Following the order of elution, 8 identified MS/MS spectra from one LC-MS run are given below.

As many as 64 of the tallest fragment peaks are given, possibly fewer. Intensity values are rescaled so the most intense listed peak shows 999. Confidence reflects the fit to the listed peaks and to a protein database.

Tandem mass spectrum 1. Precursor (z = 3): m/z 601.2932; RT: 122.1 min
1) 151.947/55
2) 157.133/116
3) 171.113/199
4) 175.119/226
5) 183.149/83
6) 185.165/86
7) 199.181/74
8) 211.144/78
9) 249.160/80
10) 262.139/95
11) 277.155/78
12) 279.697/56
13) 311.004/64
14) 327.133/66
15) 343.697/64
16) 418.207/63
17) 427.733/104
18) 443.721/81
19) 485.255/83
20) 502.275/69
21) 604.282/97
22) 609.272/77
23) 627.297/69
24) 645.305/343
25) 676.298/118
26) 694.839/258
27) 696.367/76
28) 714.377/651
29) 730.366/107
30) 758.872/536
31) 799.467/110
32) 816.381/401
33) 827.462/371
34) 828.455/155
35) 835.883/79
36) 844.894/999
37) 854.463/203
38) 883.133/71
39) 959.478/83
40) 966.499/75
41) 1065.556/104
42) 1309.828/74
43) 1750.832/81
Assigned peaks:
| m/z | ion |
|---|---|
| 175.119 | y1 +R |
| 485.255 | y3 +FY |
| 645.305 | y9^2 |
| 694.839 | y10^2 +V |
| 730.366 | y11^2 +A |
| 758.872 | y12^2 +G |
| 816.381 | y13^2 +N(+0.98) |
| 844.894 | y14^2 +G |
| 171.113 | b2 +LG |
| 835.883 | y14-H2O^2 |
Best match: LGN(+0.98)GAVFWGREEFYR
ID confidence: high, 90%
Precursor mass error: -0.3 ppm
Matched intensity: 46%
Backbone bonds with an ion: 8 of 14

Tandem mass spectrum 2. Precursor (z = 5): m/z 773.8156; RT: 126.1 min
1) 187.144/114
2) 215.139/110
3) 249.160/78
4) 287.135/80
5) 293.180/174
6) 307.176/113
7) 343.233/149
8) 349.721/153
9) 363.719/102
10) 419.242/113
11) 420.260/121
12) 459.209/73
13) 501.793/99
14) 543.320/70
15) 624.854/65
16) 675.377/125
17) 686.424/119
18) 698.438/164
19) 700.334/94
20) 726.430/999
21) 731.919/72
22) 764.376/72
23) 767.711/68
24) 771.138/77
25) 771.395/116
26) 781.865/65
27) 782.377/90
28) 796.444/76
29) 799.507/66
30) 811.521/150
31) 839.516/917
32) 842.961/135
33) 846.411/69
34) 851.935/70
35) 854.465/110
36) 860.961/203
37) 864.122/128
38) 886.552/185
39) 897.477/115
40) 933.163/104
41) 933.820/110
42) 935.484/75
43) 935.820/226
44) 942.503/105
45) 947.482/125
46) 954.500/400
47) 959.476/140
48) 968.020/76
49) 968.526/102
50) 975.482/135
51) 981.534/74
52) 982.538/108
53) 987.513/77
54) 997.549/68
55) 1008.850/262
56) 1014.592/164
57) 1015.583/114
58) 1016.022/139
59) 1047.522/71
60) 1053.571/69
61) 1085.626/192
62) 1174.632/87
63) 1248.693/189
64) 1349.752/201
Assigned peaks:
| m/z | ion |
|---|---|
| 343.233 | y3 +PVK |
| 686.424 | y6 +TNK |
| 799.507 | y7 +L |
| 886.552 | y8 +S |
| 1014.592 | y9 +Q |
| 1085.626 | y10 +A |
| 543.320 | y10^2 |
| 1248.693 | y11 +Y |
| 624.854 | y11^2 |
| 1349.752 | y12 +T |
| 675.377 | y12^2 |
| 731.919 | y13^2 +I |
| 796.444 | y14^2 +E |
| 860.961 | y15^2 +E |
| 968.020 | y17^2 +TL |
| 864.122 | y23^3 |
| 935.484 | y25^3 +DV |
| 954.500 | y26^3 +G |
| 1008.850 | y27^3 +Y |
| 419.242 | b3 +VYR |
| 307.176 | b5^2 +PP |
| 726.430 | b6 +I |
| 363.719 | b6^2 |
| 839.516 | b7 +I |
| 420.260 | b7^2 |
| 501.793 | b8^2 +Y |
| 1174.632 | b10 +GD |
| 842.961 | b15^2 |
| 698.438 | a6 |
| 811.521 | a7 |
| 187.144 | TL-CO internal |
| 215.139 | TL internal |
| 287.135 | AQS internal |
| 935.820 | y25^3 iso1 |
| 968.526 | y17^2 iso1 |
Best match: VYRPPIIYGDVSRPAPM(+15.99)TLEEITYAQSLTNKPVK via the M+2 peak
ID confidence: very high, 99%
Matched intensity: 69%
Backbone bonds with an ion: 21 of 33
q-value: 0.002

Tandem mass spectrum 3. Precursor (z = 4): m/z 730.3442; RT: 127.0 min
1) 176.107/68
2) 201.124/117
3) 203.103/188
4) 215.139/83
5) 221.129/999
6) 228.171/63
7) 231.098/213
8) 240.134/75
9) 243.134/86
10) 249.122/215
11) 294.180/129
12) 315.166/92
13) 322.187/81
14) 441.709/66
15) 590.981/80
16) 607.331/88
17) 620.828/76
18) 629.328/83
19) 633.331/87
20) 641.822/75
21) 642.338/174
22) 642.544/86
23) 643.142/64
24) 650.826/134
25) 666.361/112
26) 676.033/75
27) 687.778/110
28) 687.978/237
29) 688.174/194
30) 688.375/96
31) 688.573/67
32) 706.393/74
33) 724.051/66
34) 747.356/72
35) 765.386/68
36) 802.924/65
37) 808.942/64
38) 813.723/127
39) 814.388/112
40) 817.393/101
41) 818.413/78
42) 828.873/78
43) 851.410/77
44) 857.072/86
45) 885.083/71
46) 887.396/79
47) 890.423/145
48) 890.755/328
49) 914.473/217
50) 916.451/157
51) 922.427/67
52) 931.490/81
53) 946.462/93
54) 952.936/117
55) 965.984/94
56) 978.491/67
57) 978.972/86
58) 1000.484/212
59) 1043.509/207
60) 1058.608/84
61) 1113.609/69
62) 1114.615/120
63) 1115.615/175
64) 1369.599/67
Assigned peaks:
| m/z | ion |
|---|---|
| 294.180 | y2 +FK |
| 629.328 | y5 +TYA |
| 315.166 | y5^2 |
| 914.473 | y8 +GDI |
| 1043.509 | y9 +E |
| 650.826 | y11^2 +EK |
| 952.936 | y15^2 |
| 813.723 | y20^3 |
| 890.423 | y22^3 +TE |
| 249.122 | b2 +TF |
| 641.822 | y11-H2O^2 |
| 1000.484 | y16-H2O^2 |
| 441.709 | b8-H2O^2 |
| 221.129 | a2 |
| 890.755 | y22^3 iso1 |
Best match: TFTEGLNHIYYYDEKEGDITYAFK via the M+1 peak
ID confidence: high, 85%
Could also be: other (very low, 15%)
Matched intensity: 40%
Backbone bonds with an ion: 8 of 23
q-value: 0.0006

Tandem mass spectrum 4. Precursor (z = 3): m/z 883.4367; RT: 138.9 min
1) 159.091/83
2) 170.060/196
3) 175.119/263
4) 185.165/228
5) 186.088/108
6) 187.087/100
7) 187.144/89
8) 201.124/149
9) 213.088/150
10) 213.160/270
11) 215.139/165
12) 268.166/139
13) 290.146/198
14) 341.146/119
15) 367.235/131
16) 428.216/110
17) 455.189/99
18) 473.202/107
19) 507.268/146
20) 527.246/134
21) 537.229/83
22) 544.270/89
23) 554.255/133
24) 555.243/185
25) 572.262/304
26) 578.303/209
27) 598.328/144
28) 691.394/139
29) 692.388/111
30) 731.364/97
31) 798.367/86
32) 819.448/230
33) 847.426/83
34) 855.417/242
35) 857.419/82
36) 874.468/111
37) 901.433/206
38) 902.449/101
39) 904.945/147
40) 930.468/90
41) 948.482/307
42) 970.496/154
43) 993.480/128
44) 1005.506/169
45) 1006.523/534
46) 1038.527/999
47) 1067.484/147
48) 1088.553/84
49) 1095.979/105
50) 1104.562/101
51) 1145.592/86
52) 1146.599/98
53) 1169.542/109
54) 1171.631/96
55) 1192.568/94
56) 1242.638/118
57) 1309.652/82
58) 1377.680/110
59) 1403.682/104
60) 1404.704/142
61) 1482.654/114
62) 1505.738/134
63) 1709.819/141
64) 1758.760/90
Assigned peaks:
| m/z | ion |
|---|---|
| 175.119 | y1 +R |
| 290.146 | y2 +D |
| 993.480 | y8 |
| 1377.680 | y12 |
| 1505.738 | y14 +GA |
| 1709.819 | y16 +GF |
| 855.417 | y16^2 |
| 904.945 | y17^2 +V |
| 1038.527 | y20^2 +PGI |
| 473.202 | b5 |
| 572.262 | b6 +V |
| 1088.553 | y9-H2O |
| 1242.638 | y11-CH4SO |
| 1006.523 | y20-CH4SO^2 |
| 341.146 | b4-H2O |
| 455.189 | b5-H2O |
| 554.255 | b6-H2O |
| 555.243 | b6-NH3 |
| 544.270 | a6 |
| 268.166 | PGI internal |
| 367.235 | VPGI internal |
Best match: AGTENVPGIVGFGAAAELAM(+15.99)KELDDR via the M+1 peak
ID confidence: high, 90%
Matched intensity: 44%
Backbone bonds with an ion: 9 of 25
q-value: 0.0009

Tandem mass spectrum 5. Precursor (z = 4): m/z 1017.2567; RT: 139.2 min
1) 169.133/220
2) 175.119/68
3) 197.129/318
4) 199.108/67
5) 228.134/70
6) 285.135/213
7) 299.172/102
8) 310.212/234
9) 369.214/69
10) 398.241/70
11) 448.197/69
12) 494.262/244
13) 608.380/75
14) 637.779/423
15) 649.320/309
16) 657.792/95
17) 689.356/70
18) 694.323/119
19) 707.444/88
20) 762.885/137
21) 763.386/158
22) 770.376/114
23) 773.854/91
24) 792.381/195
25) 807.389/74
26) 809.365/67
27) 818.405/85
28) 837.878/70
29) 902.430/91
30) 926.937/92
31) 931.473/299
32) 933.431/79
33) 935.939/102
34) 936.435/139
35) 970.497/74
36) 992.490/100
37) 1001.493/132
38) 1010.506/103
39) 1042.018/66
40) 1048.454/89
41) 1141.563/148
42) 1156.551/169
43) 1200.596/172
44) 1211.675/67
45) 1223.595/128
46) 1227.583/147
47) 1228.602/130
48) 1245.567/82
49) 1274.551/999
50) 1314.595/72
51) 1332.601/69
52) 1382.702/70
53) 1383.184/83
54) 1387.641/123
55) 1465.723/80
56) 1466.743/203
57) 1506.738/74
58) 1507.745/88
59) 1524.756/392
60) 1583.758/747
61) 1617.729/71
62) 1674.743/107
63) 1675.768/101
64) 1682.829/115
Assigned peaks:
| m/z | ion |
|---|---|
| 175.119 | y1 +R |
| 689.356 | y6 |
| 818.405 | y7 +E |
| 933.431 | y8 +D |
| 1048.454 | y9 +D |
| 1274.551 | y11 +PE |
| 637.779 | y11^2 |
| 1387.641 | y12 +L |
| 694.323 | y12^2 |
| 1583.758 | y14 +PV |
| 792.381 | y14^2 |
| 1682.829 | y15 +V |
| 902.430 | b8 |
| 1001.493 | b9 +V |
| 1245.567 | b11 +DE |
| 1332.601 | b12 +S |
| 773.854 | b14^2 +VD |
| 1617.729 | b15 +A |
| 809.365 | b15^2 |
| 1674.743 | b16 +G |
| 837.878 | b16^2 |
| 935.939 | b18^2 +PV |
| 992.490 | b19^2 +I |
| 1042.018 | b20^2 +V |
| 1141.563 | b22^2 +QA |
| 1465.723 | y28-NH3^2 |
| 1314.595 | b12-H2O |
| 657.792 | b12-H2O^2 |
| 926.937 | b18-H2O^2 |
| 169.133 | PV-CO internal |
| 197.129 | PV internal |
| 228.134 | VQ internal |
| 299.172 | VQA internal |
| 310.212 | PVI internal |
| 398.241 | VQAV internal |
| 608.380 | PVIVQA internal |
| 936.435 | b18^2 iso1 |
Best match: FSGC(+57.02)TVHIVDESVDAGPVIVQAVVPVLPEDDENTLADR via the M+3 peak
ID confidence: very high, 99%
Matched intensity: 60%
Backbone bonds with an ion: 20 of 37
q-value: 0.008

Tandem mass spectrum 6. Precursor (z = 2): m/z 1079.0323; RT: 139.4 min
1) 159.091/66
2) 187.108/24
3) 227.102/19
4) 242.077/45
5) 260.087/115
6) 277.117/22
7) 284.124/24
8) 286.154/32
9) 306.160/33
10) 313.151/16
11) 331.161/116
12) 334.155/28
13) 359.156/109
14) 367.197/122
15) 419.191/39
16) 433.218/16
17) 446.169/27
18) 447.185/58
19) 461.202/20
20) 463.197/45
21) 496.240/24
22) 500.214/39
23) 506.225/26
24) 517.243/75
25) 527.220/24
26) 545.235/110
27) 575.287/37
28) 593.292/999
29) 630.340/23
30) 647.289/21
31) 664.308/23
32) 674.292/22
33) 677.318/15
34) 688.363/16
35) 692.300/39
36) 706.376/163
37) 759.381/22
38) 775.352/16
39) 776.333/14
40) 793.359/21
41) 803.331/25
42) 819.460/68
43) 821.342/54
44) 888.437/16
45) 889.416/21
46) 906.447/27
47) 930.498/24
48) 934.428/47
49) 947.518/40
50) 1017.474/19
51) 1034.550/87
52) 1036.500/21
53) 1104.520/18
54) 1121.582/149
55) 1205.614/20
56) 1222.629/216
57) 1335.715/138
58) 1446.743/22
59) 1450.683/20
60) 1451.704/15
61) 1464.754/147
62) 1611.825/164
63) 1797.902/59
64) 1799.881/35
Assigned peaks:
| m/z | ion |
|---|---|
| 367.197 | y3 +GYK |
| 496.240 | y4 +E |
| 593.292 | y5 +P |
| 706.376 | y6 +L |
| 819.460 | y7 +L |
| 947.518 | y8 +Q |
| 1034.550 | y9 +S |
| 1121.582 | y10 +S |
| 1222.629 | y11 +T |
| 1335.715 | y12 +L |
| 1464.754 | y13 +E |
| 1611.825 | y14 +F |
| 1797.902 | y15 +W |
| 260.087 | b3 +GSD |
| 359.156 | b4 +V |
| 545.235 | b5 +W |
| 692.300 | b6 +F |
| 821.342 | b7 +E |
| 934.428 | b8 +L |
| 1450.683 | b13 |
| 575.287 | y5-H2O |
| 688.363 | y6-H2O |
| 930.498 | y8-NH3 |
| 1446.743 | y13-H2O |
| 242.077 | b3-H2O |
| 527.220 | b5-H2O |
| 674.292 | b6-H2O |
| 803.331 | b7-H2O |
| 1017.474 | b9-H2O |
| 331.161 | a4 |
| 517.243 | a5 |
| 664.308 | a6 |
| 227.102 | PE internal |
| 277.117 | FE internal |
| 284.124 | PEG internal |
| 286.154 | VW internal |
| 306.160 | WF-CO internal |
| 334.155 | WF internal |
| 447.185 | PEGY internal |
| 463.197 | WFE internal |
| 159.091 | W immonium |
Best match: GSDVWFELTSSQLLPEGYK via the M+1 peak
ID confidence: very high, 99%
Matched intensity: 88%
Backbone bonds with an ion: 14 of 18
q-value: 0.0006

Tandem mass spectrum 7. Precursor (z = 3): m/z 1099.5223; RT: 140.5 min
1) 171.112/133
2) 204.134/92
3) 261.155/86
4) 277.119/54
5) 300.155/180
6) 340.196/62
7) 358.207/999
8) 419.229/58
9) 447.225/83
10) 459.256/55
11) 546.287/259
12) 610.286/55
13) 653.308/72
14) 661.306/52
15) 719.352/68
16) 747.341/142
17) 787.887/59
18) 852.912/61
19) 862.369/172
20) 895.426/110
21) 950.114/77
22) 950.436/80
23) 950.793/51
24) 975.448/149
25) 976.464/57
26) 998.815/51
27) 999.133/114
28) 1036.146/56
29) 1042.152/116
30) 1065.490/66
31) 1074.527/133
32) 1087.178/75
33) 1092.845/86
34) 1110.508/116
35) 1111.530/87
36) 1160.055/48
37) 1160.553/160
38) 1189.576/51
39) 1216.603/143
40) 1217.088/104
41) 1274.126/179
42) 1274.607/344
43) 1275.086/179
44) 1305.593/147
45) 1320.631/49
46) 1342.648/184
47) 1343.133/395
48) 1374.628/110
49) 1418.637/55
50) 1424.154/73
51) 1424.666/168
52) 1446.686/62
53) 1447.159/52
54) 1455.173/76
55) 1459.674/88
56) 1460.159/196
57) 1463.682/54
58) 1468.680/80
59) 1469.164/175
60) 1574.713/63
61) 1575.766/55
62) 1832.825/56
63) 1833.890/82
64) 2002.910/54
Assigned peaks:
| m/z | ion |
|---|---|
| 204.134 | y2 +GK |
| 261.155 | y3 +G |
| 358.207 | y4 +P |
| 459.256 | y5 +T |
| 546.287 | y6 +S |
| 661.306 | y7 +D |
| 1305.593 | y12 |
| 653.308 | y12^2 |
| 787.887 | y15^2 +LGV |
| 1110.508 | y20^2 |
| 1160.055 | y21^2 +V |
| 1216.603 | y22^2 +L |
| 1274.126 | y23^2 +D |
| 1342.648 | y24^2 +H |
| 1424.154 | y25^2 +Y |
| 1065.490 | y28^3 +AEF |
| 171.112 | b2 +VA |
| 300.155 | b3 +E |
| 447.225 | b4 +F |
| 610.286 | b5 +Y |
| 747.341 | b6 +H |
| 862.369 | b7 +D |
| 975.448 | b8 +L |
| 1074.527 | b9 +V |
| 1832.825 | b15 |
| 1374.628 | b23^2 |
| 1468.680 | b25^2 +ST |
| 340.196 | y4-H2O |
| 1459.674 | b25-H2O^2 |
| 1460.159 | b25-NH3^2 |
| 419.229 | a4 |
| 719.352 | a6 |
| 1092.845 | prec-NH3^3 |
| 277.119 | EF internal |
| 1160.553 | y21^2 iso1 |
| 1424.666 | y25^2 iso1 |
Best match: VAEFYHDLVNC(+57.02)IEELGVPRDFEDSTPGGK via the M+3 peak
ID confidence: very high, 98%
Matched intensity: 64%
Backbone bonds with an ion: 18 of 28
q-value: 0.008

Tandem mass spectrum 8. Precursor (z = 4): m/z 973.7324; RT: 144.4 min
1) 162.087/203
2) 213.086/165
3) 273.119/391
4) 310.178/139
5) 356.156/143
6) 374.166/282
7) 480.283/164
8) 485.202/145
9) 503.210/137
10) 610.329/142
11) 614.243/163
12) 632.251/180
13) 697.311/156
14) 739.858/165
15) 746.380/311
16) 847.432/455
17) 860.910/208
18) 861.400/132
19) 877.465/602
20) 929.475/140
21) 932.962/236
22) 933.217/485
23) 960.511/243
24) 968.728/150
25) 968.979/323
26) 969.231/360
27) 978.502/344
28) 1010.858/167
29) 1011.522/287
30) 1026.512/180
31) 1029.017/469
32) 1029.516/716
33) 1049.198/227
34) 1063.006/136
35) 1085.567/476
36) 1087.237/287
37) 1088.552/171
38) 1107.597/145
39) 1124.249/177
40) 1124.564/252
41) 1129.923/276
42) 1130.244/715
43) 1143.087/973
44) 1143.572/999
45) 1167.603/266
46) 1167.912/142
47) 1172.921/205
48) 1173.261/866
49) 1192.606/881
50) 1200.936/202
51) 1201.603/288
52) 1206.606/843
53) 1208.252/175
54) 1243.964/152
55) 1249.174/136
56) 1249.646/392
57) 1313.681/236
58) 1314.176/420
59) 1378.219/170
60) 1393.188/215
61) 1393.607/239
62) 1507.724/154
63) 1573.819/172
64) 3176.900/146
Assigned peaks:
| m/z | ion |
|---|---|
| 310.178 | y2 +YK |
| 480.283 | y4 +GI |
| 746.380 | y6 +HE |
| 847.432 | y7 +T |
| 960.511 | y8 +I |
| 1107.597 | y9 +F |
| 877.465 | y14^2 |
| 978.502 | y16^2 +SD |
| 1029.017 | y17^2 +T |
| 1085.567 | y18^2 +I |
| 1143.087 | y19^2 +D |
| 1192.606 | y20^2 +V |
| 1249.174 | y21^2 +I |
| 1313.681 | y22^2 +E |
| 1010.858 | y25^3 +FEK |
| 1049.198 | y26^3 +D |
| 1129.923 | y28^3 +EI |
| 1172.921 | y29^3 +E |
| 1206.606 | y30^3 +T |
| 273.119 | b3 +SGQ |
| 374.166 | b4 +T |
| 503.210 | b5 +E |
| 632.251 | b6 +E |
| 1393.607 | b12 |
| 697.311 | b12^2 |
| 860.910 | b15^2 +IVD |
| 356.156 | b4-H2O |
| 485.202 | b5-H2O |
| 614.243 | b6-H2O |
| 968.728 | prec-H2O^4 |
| 968.979 | prec-NH3^4 |
| 969.231 | prec-NH3^4 iso1 |
| 1029.516 | y17^2 iso1 |
| 1173.261 | y29^3 iso1 |
| 1314.176 | y22^2 iso1 |
Best match: SGQTEEIDFEKEIVDITSDLRDVYFITHEGIYK via the M+2 peak
ID confidence: very high, 99%
Matched intensity: 62%
Backbone bonds with an ion: 20 of 32
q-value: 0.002

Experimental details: organism=Aquifex aeolicus. Experimental condition: strain: VF5; material: cells; medium: SME mineral medium with H2/CO2 and thiosulfate; time: late exponential phase; extract: soluble fraction. enzyme=trypsin. Mass spectrometer: Q Exactive. Fragmentation method: HCD.